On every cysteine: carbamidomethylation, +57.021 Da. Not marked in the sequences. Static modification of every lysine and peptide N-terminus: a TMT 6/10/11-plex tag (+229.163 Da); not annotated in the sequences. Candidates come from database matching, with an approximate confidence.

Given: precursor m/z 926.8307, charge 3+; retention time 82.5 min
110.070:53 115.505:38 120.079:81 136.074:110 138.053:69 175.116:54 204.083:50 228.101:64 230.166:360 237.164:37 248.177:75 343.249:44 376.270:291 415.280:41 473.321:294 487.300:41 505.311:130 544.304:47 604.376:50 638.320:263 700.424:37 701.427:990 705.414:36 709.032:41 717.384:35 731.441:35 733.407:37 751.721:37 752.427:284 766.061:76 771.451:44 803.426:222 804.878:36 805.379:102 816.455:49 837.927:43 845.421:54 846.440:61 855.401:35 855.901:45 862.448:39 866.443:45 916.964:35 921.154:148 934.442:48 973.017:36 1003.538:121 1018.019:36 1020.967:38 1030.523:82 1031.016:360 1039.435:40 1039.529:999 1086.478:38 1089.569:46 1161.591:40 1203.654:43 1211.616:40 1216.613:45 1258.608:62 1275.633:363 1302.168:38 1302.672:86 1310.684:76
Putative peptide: ARFEELNADLFRGTLDPVEK (almost certain, 99%)
Chemical formula: C119[13C]8H202N30[15N]2O37
Error: -14.9 ppm
Explained intensity: 68%
Assigned peaks: [(1039.529, "b16++"), (701.427, "y4"), (1275.633, "b9"), (230.166, "cleaved tag"), (1031.016, "b16-NH3++"), (376.270, "y1"), (752.427, "y11++"), (638.320, "b9++"), (921.154, "precursor-NH3+++"), (505.311, "y2"), (1030.523, "b16-H2O++"), (120.079, "imm(F)"), (1258.608, "b9-NH3"), (846.440, "b12++"), (845.421, "b5-NH3"), (816.455, "y5"), (544.304, "y8++"), (1089.569, "b7"), (866.443, "b13-NH3++"), (837.927, "b12-NH3++"), (487.300, "y2-H2O"), (1161.591, "y18++"), (862.448, "b5"), (733.407, "b4"), (973.017, "b15-H2O++"), (705.414, "a4"), (916.964, "b14-NH3++")]

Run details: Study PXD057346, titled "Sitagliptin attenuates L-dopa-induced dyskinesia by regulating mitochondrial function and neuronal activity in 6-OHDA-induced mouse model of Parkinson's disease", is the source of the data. Sample from Mus musculus. Sample details: run type: fraction series; material: striatum; mixed conditions: vehicle + L-dopa and sitagliptin + L-dopa; fraction: fraction 05. Enzyme: trypsin. Precursors were fragmented using HCD; instrument: Orbitrap Exploris 240.